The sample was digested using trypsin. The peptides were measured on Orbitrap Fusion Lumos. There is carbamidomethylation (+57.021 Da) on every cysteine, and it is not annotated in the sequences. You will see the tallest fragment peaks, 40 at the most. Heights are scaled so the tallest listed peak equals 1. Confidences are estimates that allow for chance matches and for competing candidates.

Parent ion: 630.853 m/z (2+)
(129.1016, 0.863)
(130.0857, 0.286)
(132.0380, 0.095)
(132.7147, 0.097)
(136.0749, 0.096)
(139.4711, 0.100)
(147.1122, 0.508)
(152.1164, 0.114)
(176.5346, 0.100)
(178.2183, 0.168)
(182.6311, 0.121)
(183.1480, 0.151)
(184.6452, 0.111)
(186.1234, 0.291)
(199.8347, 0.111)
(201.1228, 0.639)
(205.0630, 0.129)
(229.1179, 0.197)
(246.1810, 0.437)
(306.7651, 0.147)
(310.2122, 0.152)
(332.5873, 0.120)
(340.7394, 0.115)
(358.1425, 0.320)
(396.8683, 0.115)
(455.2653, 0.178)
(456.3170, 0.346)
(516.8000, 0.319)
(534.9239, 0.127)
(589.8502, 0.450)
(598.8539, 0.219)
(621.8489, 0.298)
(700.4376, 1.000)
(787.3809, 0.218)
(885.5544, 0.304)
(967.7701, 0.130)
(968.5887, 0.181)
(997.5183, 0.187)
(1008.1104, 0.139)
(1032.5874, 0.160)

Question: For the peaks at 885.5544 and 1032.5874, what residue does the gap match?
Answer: The step is 147.0330; methionine (M) with oxidation has residue mass 147.0354 and matches it.

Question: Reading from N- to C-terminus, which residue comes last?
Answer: Lysine [K].

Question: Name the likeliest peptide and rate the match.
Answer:
- EVM[Oxidation]GKPFPIVK | 99%

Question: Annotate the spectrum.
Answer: 147.1122 y1; 246.1810 y2; 456.3170 y4; 700.4376 y6; 885.5544 y8; 1032.5874 y9; 516.8000 y9 2+; 229.1179 b2; 129.1016 y1-H2O; 130.0857 y1-NH3; 968.5887 y9-CH4SO; 358.1425 b3-H2O; 787.3809 b7-H2O; 997.5183 b9-H2O; 201.1228 a2; 598.8539 precursor-CH4SO 2+; 621.8489 precursor-H2O 2+; 186.1234 int(GK); 205.0630 int(M[Oxidation]G); 310.2122 int(PIV); 455.2653 int(PFPI)

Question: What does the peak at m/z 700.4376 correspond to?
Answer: mz=700.4376; ion=y6; description=the last 6 residues (PFPIVK), charge 1+

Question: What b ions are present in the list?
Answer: b2.